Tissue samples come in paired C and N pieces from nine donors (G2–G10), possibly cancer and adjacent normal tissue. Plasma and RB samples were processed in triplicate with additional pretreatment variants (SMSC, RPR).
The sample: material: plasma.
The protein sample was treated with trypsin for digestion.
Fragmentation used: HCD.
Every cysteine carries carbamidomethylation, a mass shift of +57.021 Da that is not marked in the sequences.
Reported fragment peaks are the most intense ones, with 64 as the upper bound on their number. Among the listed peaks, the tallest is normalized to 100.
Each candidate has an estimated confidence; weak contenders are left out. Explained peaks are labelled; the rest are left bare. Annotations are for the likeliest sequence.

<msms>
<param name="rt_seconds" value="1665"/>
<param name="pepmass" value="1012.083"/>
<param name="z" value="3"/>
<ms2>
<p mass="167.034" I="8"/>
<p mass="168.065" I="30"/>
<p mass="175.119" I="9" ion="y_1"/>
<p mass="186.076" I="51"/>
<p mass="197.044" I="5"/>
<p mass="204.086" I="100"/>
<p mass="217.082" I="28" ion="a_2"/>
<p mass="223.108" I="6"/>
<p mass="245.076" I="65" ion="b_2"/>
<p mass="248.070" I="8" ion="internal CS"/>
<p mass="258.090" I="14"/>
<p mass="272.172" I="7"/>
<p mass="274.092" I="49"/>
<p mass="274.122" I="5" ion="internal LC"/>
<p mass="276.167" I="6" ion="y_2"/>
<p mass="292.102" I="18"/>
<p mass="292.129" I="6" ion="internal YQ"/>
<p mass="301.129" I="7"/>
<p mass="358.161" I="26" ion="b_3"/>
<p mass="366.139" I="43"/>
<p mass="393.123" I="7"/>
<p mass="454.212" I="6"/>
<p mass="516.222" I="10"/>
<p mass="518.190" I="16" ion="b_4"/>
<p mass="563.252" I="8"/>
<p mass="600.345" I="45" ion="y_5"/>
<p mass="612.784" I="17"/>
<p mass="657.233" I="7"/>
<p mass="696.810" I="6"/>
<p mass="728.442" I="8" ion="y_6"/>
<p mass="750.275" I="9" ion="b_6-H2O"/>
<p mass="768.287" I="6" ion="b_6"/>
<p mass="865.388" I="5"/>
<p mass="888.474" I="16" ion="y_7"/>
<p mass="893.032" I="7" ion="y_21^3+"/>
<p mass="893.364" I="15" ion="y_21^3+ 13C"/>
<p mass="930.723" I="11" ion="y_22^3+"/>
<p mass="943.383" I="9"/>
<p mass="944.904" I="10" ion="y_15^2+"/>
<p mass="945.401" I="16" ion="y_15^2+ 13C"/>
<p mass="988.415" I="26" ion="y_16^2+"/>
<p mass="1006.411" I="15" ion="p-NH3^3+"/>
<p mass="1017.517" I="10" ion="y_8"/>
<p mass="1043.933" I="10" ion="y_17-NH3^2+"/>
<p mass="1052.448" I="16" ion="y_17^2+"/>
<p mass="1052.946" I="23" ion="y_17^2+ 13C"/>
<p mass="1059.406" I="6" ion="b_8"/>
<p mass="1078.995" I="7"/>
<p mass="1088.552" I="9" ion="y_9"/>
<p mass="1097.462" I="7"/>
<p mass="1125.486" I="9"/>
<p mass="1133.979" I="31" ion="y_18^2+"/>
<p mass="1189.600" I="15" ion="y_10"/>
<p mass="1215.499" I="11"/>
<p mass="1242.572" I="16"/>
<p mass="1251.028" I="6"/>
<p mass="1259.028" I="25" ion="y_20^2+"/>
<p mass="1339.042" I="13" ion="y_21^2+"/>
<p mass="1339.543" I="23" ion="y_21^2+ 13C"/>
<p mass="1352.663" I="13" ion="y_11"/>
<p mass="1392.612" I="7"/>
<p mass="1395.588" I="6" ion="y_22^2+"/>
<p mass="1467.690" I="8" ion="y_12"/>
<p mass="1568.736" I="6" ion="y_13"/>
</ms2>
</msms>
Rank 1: DELCSYYQSCCTDYTAECKPQVTR
Reliability: 99%
Monoisotopic mass: 3033.2249 Da
Share of listed intensity explained: 54%
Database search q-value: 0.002
Residues whose order the peaks leave open: D1-E2, S5-Y6, P20-V22